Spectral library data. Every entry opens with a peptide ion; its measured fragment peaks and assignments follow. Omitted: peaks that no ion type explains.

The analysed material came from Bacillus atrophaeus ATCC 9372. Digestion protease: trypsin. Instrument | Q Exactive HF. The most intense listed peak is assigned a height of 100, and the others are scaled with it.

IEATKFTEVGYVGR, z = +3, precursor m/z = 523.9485
120.081 18 imm. F
136.076 38 imm. Y
175.119 37 y(1)
215.117 10 y(2)-NH3
215.138 71 a(2)
230.150 18 int TK
232.140 15 y(2)
243.133 37 b(2)
331.208 21 y(3)
448.256 11 int ATKF
494.268 12 y(4)
551.293 100 y(5)
578.308 17 y(10)^2
650.363 46 y(6)
664.352 15 y(12)^2
719.866 19 y(13)-H2O^2
728.874 12 y(13)^2
779.401 24 y(7)
880.452 57 y(8)
920.465 11 b(8)
1027.519 67 y(9)
Reliability: 0.99

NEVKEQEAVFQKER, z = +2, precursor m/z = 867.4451
244.092 71 b(2)
343.158 57 b(3)
432.252 19 y(3)
696.365 35 y(11)^2
707.383 27 y(5)
745.895 39 y(12)^2
858.924 66 prec-NH3^2
877.479 48 y(7)
1006.516 42 y(8)
1134.583 60 y(9)
1263.624 100 y(10)
1391.720 39 y(11)
Reliability: 0.99

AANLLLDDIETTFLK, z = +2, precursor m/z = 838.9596
143.081 14 b(2)
147.112 7 y(1)
186.087 8 int AN
199.180 5 int LL-CO
200.139 16 int NL-CO
227.175 7 int LL
228.134 13 int NL
257.124 93 b(3)
260.197 8 y(2)
299.171 10 int ANL
341.217 15 int NLL
342.212 42 a(4)
370.207 54 b(4)
407.264 13 y(3)
412.256 11 int ANLL
455.296 16 a(5)
466.264 16 b(5)-NH3
483.292 22 b(5)
508.312 17 y(4)
579.348 7 b(6)-NH3
596.376 6 b(6)
609.360 23 y(5)
738.400 17 y(6)
851.483 17 y(7)
966.510 21 y(8)
1081.538 62 y(9)
1194.622 100 y(10)
1307.708 51 y(11)
1420.798 8 y(12)
Reliability: 0.99

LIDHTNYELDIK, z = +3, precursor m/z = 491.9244
102.055 13 imm. E
110.072 21 imm. H
129.102 74 y(1)-H2O
130.086 32 y(1)-NH3
136.075 45 imm. Y
147.113 62 y(1)
199.180 60 a(2)
253.092 50 int DH
260.196 100 y(2)
375.222 13 y(3)
488.308 21 y(4)
558.276 14 y(9)-NH3^2
615.293 15 y(10)-H2O^2
617.352 20 y(5)
624.296 17 y(10)^2
680.836 16 y(11)^2
694.345 13 b(6)
780.405 12 y(6)
857.411 12 b(7)
894.452 17 y(7)
986.456 12 b(8)
995.500 20 y(8)
Reliability: 0.99

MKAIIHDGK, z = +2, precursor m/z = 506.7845
84.081 29 imm. K-NH3
104.053 12 imm. M
129.102 100 y(1)-H2O
204.135 8 y(2)
260.141 16 b(2)
319.159 8 y(3)
331.177 9 b(3)
456.218 23 y(4)
569.298 10 y(5)
753.428 32 y(7)
Reliability: 0.99